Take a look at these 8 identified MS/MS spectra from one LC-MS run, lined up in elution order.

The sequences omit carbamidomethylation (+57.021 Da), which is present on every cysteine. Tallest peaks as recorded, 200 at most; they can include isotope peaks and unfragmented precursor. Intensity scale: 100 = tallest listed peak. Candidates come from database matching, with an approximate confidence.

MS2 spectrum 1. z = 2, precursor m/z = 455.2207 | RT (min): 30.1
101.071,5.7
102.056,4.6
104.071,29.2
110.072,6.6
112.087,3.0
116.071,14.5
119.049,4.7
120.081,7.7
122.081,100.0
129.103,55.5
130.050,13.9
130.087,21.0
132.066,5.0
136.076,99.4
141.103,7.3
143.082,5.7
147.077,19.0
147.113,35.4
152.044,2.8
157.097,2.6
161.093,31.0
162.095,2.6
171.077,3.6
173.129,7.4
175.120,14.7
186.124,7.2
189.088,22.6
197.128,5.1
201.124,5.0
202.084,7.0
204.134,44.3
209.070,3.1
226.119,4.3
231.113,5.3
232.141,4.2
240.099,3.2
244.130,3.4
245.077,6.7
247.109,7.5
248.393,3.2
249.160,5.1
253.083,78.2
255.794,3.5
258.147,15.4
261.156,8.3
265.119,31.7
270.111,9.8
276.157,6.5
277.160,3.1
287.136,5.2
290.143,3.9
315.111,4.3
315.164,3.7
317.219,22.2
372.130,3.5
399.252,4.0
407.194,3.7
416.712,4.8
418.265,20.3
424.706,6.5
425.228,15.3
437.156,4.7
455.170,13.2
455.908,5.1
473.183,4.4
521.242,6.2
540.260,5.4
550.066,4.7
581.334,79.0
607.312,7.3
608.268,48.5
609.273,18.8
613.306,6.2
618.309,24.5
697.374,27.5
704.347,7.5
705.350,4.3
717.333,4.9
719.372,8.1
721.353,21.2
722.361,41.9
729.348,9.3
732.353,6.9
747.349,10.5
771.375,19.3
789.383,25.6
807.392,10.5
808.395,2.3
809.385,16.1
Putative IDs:
  TSISNMEK | 0.99
Elemental formula: C36H64N10O15S; Organism: Drosophila melanogaster
What each peak is: 102.056 immonium E | 129.103 y1-H2O | 130.087 y1-NH3 | 147.113 y1 | 161.093 a2 | 162.095 a2+i | 171.077 b2-H2O | 189.088 b2 | 258.147 y2-H2O | 276.157 y2 | 407.194 y3 | 521.242 y4 | 608.268 y5 | 609.273 y5+i | 721.353 y6

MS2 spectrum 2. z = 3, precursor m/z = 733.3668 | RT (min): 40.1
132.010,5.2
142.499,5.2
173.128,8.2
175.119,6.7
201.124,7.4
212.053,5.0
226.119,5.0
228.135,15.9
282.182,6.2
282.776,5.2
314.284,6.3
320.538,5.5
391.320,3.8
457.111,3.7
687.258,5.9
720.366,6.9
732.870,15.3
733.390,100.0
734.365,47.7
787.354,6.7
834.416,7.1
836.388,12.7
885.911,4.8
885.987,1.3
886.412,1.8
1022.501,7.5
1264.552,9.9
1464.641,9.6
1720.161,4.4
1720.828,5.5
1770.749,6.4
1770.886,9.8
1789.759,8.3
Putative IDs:
  LSVQVVGNHNQTSNSTAQASR | 0.90
Elemental formula: C88H148N32O34
What each peak is: 173.128 a2 | 175.119 y1 | 201.124 b2 | 282.182 b3-H2O | 720.366 y7 | 834.416 y8 | 836.388 y16^2 | 885.911 y17^2 | 886.412 y17^2+i | 1022.501 y10 | 1720.828 b17-NH3 | 1770.886 y17

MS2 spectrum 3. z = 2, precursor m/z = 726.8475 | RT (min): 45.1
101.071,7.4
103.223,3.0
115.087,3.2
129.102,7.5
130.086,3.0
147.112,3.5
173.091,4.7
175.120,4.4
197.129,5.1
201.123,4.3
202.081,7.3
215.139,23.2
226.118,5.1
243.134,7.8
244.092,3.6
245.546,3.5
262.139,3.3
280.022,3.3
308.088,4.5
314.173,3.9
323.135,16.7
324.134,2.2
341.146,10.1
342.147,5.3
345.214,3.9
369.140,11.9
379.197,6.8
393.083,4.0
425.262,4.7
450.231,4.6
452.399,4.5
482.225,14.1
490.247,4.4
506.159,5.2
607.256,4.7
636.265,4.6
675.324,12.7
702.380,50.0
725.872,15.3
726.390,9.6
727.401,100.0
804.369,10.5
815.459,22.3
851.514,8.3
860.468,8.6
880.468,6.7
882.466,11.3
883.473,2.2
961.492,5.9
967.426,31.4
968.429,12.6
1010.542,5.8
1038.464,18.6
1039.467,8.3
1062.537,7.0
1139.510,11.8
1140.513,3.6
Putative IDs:
  ELATAYEGQEVDK | 0.99
Elemental formula: C62H97N15O25; Organism: Drosophila melanogaster
What each peak is: 101.071 immonium Q | 129.102 y1-H2O | 130.086 y1-NH3 | 147.112 y1 | 215.139 a2 | 243.134 b2 | 262.139 y2 | 314.173 b3 | 490.247 y4 | 675.324 y6 | 804.369 y7 | 967.426 y8 | 968.429 y8+i | 1038.464 y9 | 1039.467 y9+i | 1139.510 y10 | 1140.513 y10+i

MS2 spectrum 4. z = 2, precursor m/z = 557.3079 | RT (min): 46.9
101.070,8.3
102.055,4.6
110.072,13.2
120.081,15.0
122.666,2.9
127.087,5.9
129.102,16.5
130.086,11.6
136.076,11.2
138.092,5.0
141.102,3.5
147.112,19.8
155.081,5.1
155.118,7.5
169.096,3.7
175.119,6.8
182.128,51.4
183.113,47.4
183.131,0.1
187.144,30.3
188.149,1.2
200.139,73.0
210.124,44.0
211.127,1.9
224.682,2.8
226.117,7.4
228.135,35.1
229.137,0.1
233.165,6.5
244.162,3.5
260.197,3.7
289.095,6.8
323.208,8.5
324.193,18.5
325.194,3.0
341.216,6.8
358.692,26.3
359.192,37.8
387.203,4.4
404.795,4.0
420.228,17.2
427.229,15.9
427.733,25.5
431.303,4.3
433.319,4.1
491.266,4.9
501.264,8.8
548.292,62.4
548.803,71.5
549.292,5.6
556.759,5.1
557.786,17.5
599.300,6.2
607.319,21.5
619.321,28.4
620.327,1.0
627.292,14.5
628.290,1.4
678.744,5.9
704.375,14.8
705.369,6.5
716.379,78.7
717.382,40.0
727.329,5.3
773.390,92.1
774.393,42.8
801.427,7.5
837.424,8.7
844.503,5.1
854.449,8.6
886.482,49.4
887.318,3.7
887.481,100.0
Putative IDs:
  QVLGPAGACIK | 0.99
Elemental formula: C48H84N14O14S
What each peak is: 101.070 a1 | 127.087 int. GP-CO | 129.102 y1-H2O | 130.086 y1-NH3 | 141.102 int. PA-CO | 147.112 y1 | 155.081 int. GP | 169.096 int. PA | 200.139 a2 | 210.124 b2-H2O | 211.127 b2-H2O+i | 226.117 int. GPA | 228.135 b2 | 229.137 b2+i | 260.197 y2 | 289.095 int. GAC | 323.208 b3-H2O | 324.193 b3-NH3 | 325.194 b3-NH3+i | 341.216 b3 | 358.692 y7^2 | 387.203 y8^2 | 420.228 y3 | 491.266 y4 | 548.292 y5 | 548.803 precursor-NH3^2 | 549.292 y5+i | 619.321 y6 | 620.327 y6+i | 716.379 y7 | 717.382 y7+i | 773.390 y8 | 774.393 y8+i | 886.482 y9

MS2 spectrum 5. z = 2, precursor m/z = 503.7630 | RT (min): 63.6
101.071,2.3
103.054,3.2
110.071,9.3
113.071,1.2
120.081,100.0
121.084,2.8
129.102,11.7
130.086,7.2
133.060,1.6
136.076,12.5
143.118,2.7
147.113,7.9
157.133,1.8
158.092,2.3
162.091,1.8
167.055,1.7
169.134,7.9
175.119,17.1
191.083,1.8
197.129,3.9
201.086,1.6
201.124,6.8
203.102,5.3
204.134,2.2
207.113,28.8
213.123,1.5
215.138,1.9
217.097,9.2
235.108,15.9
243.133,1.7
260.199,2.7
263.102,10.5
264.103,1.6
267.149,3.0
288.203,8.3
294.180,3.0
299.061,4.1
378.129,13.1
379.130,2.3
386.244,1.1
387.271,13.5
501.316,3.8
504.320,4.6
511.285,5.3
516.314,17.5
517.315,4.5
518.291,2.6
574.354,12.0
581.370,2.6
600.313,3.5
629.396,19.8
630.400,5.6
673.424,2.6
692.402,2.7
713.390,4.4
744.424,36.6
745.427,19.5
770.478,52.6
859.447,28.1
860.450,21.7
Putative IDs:
  FDDLEVLR | 0.99
Elemental formula: C45H71N11O15; Organism: Drosophila melanogaster
What each peak is: 120.081 immonium F | 121.084 immonium F+i | 158.092 y1-NH3 | 175.119 y1 | 215.138 int. LE-CO | 235.108 a2 | 243.133 int. LE | 263.102 b2 | 264.103 b2+i | 288.203 y2 | 378.129 b3 | 379.130 b3+i | 387.271 y3 | 516.314 y4 | 517.315 y4+i | 629.396 y5 | 630.400 y5+i | 744.424 y6 | 745.427 y6+i | 859.447 y7 | 860.450 y7+i

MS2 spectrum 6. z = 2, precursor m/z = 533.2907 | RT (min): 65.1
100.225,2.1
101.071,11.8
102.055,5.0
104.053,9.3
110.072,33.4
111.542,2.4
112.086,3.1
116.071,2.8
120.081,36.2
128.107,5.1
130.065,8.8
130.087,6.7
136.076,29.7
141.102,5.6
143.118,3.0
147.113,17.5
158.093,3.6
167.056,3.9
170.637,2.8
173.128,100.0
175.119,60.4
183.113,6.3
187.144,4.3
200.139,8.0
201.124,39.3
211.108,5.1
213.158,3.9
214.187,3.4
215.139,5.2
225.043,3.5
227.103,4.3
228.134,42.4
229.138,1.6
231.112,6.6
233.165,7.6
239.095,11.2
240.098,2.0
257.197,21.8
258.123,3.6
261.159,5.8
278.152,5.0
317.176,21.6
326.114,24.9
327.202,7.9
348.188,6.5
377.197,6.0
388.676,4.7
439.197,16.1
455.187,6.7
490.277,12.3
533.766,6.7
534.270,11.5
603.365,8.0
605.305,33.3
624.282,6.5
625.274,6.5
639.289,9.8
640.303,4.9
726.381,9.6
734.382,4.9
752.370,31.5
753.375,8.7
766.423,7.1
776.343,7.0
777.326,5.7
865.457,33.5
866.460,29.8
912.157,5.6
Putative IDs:
  TVIFAWNSK | 0.99
Elemental formula: C51H76N12O13; Organism: Drosophila melanogaster
What each peak is: 120.081 immonium F | 130.087 y1-NH3 | 147.113 y1 | 173.128 a2 | 183.113 b2-H2O | 201.124 b2 | 348.188 y3 | 605.305 y5 | 752.370 y6 | 753.375 y6+i | 865.457 y7 | 866.460 y7+i

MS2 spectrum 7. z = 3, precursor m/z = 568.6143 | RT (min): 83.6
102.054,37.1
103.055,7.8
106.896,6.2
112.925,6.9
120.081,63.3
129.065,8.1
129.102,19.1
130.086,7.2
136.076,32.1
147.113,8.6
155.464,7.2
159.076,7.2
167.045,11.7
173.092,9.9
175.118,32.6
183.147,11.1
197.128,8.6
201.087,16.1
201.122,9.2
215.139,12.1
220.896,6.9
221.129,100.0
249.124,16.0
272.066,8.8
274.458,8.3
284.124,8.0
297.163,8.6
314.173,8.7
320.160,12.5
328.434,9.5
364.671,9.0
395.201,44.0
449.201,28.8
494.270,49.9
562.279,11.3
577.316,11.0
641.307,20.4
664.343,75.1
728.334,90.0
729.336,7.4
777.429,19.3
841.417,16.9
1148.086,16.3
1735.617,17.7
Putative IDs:
  TFAEIATEISM(+15.99)VGYR | 0.99
Elemental formula: C75H118N18O25S; Organism: Drosophila melanogaster
What each peak is: 102.054 immonium E | 120.081 immonium F | 136.076 immonium Y | 173.092 int. AT | 175.118 y1 | 201.087 int. AE | 201.122 int. IS | 221.129 a2 | 249.124 b2 | 320.160 b3 | 364.671 y6^2 | 395.201 y3 | 449.201 b4 | 494.270 y4 | 562.279 b5 | 641.307 y5 | 664.343 y6-CH4SO | 728.334 y6 | 729.336 y6+i | 841.417 y7

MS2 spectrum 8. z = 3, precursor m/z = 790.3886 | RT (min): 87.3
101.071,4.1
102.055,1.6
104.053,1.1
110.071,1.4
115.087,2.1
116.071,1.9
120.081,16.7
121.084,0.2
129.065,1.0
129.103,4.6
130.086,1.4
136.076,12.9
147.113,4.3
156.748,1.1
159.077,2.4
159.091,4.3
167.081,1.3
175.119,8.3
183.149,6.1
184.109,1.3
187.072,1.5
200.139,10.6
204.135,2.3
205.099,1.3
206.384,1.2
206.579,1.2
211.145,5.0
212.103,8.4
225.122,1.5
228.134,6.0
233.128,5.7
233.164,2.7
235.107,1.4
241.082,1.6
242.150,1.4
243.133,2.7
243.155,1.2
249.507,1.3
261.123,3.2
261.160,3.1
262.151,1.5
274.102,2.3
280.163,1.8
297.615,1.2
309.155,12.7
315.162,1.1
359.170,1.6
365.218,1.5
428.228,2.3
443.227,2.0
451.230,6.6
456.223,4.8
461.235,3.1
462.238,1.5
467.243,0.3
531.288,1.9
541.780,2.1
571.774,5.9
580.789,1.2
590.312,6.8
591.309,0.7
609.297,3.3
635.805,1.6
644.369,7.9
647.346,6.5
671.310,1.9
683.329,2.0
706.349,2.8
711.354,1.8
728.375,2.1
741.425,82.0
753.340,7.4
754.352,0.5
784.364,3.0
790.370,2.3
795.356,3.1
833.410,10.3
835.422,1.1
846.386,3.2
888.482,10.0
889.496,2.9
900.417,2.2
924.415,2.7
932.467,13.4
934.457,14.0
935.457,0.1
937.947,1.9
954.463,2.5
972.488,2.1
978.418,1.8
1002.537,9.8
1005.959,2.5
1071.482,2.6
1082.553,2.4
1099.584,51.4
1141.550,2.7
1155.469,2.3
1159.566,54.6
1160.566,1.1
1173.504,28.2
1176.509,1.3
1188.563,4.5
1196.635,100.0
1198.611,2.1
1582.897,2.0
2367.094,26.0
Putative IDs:
  YPISYEFSADPPNFPLENLR | 0.99
Elemental formula: C111H157N25O33
What each peak is: 102.055 immonium E | 120.081 immonium F | 121.084 immonium F+i | 136.076 immonium Y | 159.077 int. SA | 175.119 y1 | 183.149 int. PI-CO | 184.109 int. PN-CO | 187.072 int. AD | 211.145 int. PI | 212.103 int. PN | 225.122 int. LE-H2O | 233.128 a2 | 235.107 int. FS | 243.133 int. LE | 261.123 b2 | 274.102 int. SAD | 309.155 int. PPN | 359.170 int. PNF | 443.227 b4-H2O | 456.223 int. PPNF | 461.235 b4 | 462.238 b4+i | 531.288 y4 | 541.780 y9-NH3^2 | 590.312 y10-NH3^2 | 644.369 y5 | 683.329 y12-NH3^2 | 741.425 y6 | 753.340 b6 | 784.364 precursor-H2O^3 | 888.482 y7 | 900.417 b7 | 1002.537 y8 | 1082.553 y9-NH3 | 1099.584 y9 | 1173.504 b10 | 1196.635 y10
Further peaks fit a co-eluting peptide: NIWNSLIELQPQTGEGTGGISR (3+, m/z 790.74): 228.134 b2 | 262.151 y2 | 647.346 y7 | 833.410 y9 | 934.457 y10 | 1159.566 y12

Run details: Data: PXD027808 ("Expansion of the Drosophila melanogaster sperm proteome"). The sample was sourced from Drosophila melanogaster. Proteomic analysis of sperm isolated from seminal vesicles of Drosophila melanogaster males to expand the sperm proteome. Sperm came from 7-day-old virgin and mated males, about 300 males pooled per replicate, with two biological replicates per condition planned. Conditions of this sample: strain: w1118; material: sperm from seminal vesicles; time: 7 days old; medium: cornmeal medium. Enzyme used for proteolysis: trypsin. The instrument used was Q Exactive.